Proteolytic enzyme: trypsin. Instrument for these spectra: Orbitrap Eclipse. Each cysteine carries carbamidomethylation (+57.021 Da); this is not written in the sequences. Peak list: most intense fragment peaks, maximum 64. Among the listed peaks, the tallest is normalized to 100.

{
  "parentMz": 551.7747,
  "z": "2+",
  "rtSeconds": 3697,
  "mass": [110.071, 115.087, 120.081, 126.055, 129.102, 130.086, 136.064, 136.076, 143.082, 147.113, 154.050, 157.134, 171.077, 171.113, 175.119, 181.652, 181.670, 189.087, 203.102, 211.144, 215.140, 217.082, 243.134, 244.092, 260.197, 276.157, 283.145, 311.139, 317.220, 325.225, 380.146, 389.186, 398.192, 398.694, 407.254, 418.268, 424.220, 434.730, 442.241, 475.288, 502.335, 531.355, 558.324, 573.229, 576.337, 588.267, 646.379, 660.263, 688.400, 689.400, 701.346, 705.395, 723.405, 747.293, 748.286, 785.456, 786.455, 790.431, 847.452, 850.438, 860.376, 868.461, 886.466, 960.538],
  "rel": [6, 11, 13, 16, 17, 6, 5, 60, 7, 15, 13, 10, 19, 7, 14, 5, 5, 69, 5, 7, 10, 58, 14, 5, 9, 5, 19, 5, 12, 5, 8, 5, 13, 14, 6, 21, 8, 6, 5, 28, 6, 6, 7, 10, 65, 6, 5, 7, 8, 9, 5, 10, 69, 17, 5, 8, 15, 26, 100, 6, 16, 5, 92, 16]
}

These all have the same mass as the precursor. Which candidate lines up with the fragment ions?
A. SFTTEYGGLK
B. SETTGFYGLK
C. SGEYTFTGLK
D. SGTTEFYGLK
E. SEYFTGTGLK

SEYFTGTGLK, choice E. Matching b and y ions: 4 for A, 5 for B, 4 for C, 3 for D and 10 for E.

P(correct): 0.99
Ions assigned: 886.466: y8+; 189.087: a2+; 723.405: y7+; 576.337: y6+; 136.076: imm Y; 217.082: b2+; 475.288: y5+; 418.268: y4+; 283.145: YF-CO internal; 129.102: y1-H2O+; 147.113: y1+; 120.081: imm F; 317.220: y3+; 705.395: y7-H2O+; 260.197: y2+; 380.146: b3+; 558.324: y6-H2O+; 171.113: GL internal; 130.086: y1-NH3+; 434.730: y8-H2O++; 868.461: y8-H2O+; 311.139: YF internal
Further peaks fit a co-eluting peptide: RLDGHTDAPADLLTR [z=3] - 175.119: y1+; 442.241: b4+; 502.335: y4+; 688.400: y6+; 785.456: y7+